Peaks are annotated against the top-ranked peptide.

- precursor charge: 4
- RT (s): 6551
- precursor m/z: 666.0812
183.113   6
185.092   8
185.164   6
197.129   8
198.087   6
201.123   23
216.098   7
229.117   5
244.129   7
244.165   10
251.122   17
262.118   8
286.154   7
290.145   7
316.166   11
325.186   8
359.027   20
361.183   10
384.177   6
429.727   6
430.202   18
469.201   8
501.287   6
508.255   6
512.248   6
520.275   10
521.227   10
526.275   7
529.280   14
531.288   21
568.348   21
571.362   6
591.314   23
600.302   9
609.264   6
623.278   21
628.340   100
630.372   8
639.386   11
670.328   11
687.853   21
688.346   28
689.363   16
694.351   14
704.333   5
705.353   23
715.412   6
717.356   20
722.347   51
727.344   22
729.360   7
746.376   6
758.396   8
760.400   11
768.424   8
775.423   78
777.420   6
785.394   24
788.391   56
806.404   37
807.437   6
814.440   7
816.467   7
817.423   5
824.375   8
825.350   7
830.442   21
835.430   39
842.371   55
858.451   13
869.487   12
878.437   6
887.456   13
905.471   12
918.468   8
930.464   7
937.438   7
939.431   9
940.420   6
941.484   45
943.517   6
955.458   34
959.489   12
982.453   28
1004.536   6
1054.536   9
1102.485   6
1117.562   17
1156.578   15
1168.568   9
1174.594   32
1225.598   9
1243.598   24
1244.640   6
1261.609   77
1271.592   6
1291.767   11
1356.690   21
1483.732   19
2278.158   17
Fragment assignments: 244.129 = y2-NH3 | 316.166 = int(PAF) | 508.255 = b5 | 526.275 = y5 | 529.280 = int(PAFNV) | 623.278 = b6 | 670.328 = y7 | 694.351 = a7 | 704.333 = b7-H2O | 722.347 = b7 | 727.344 = y8 | 807.437 = a8 | 817.423 = b8-H2O | 824.375 = y9-H2O | 825.350 = y9-NH3 | 835.430 = b8 | 842.371 = y9 | 918.468 = b9-CH4SO | 937.438 = y10-H2O | 955.458 = y10 | 959.489 = b18-NH3++ | 982.453 = b9 | 1054.536 = y11 | 1168.568 = y12 | 1483.732 = y15
Leading candidate: LAGHEDVIM(+15.99)PVPAFNVIN(+0.98)GGSHAGNK, probability 95%
Error: -2.2 ppm
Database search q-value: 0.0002
Stretches of unproven order: L1-E5, P10-V11, P12-F14, G20-S21, H22-K26

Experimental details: Material from Schistosoma mansoni was analysed. Proteins were proteolysed with trypsin.